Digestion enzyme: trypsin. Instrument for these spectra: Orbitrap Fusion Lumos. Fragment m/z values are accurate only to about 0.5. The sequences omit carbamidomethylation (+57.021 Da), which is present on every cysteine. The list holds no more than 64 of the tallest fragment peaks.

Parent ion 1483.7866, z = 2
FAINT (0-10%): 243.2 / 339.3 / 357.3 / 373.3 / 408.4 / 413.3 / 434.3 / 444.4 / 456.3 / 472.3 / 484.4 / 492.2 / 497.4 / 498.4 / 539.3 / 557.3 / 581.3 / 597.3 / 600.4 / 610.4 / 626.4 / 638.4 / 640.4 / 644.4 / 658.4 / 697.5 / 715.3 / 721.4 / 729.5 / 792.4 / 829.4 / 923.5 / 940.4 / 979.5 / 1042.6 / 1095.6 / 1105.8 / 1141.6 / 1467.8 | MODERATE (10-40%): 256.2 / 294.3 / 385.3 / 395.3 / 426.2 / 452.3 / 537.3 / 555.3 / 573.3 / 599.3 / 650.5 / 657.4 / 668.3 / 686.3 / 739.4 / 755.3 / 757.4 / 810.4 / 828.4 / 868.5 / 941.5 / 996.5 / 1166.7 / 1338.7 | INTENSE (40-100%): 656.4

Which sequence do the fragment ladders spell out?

Precursor m/z 1483.7866 at 2+ works out to 2965.559 Da neutral mass.

Start at 19.018 (water plus a proton) and follow the y series from the C-terminus:
y2 294.3: +275.3 = perhaps C(+57.02) + D, or F + K/Q, or K/Q + M(+15.99) (order unknown)
y3 395.3: +101.0 = T
y4 452.3: +57.0 = G
y5 599.3: +147.0 = F
y6 656.4: +57.1 = G
y7 755.3: +98.9 = V
y8 868.5: +113.2 = L/I
y9 996.5: +128.0 = K/Q
y10 1095.6: +99.1 = V
y11 1166.7: +71.1 = A
y13 1338.7: +172.0 = perhaps A + T, or D + G (order unknown)
y14 1467.8: +129.1 = E
From: last y ion; to: whole peptide (MH+); difference: 1498.8 = a gap (residues unknown)

We read the b series from the N-terminus, starting from a proton (1.007):
b 256.2: +255.2 = perhaps R + V (order unknown)
b 385.3: +129.1 = E
b 472.3: +87.0 = S
b 573.3: +101.0 = T
b 686.3: +113.0 = L/I
b 757.4: +71.1 = A
b 828.4: +71.0 = A
b 941.5: +113.1 = L/I
b 1042.6: +101.1 = T

Joining the ladders at b 1042.6 and y 1467.8: 457.2 = a gap (residues unknown)

What the steps support is [255.2]ESTLAALT[457.2]E[172.0]AV(K/Q)LVGFGT[275.3]; they leave the rest open. L = Leu or Ile.

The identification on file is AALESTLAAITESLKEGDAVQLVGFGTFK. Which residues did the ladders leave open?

The gap of 255.2 is AAL, calculated 255.158.
The gap of 457.2 is ESLK, calculated 457.254.
The gap of 172.0 is GD, calculated 172.048.
The gap of 275.3 is FK, calculated 275.163.
The peptide's calculated mass is 2965.565 Da.

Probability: 0.99
Marked peaks: 656.4 y6; 828.4 b9; 452.3 y4; 755.3 y7; 757.4 b8; 668.3 b7-H2O; 868.5 y8; 555.3 b6-H2O; 599.3 y5; 686.3 b7; 810.4 b9-H2O; 1166.7 y11; 385.3 b4; 739.4 b8-H2O; 573.3 b6; 996.5 y9; 941.5 b10; 395.3 y3; 294.3 y2; 256.2 b3; 657.4 y6 13C; 1338.7 y13; 1105.8 y21^2; 1095.6 y10; 581.3 y5-H2O; 444.4 a5; 923.5 b10-H2O; 357.3 a4; 638.4 y6-H2O; 979.5 y9-NH3; 600.4 y5 13C; 829.4 b9 13C; 434.3 y4-H2O; 729.5 a8; 1467.8 y14; 1042.6 b11; 472.3 b5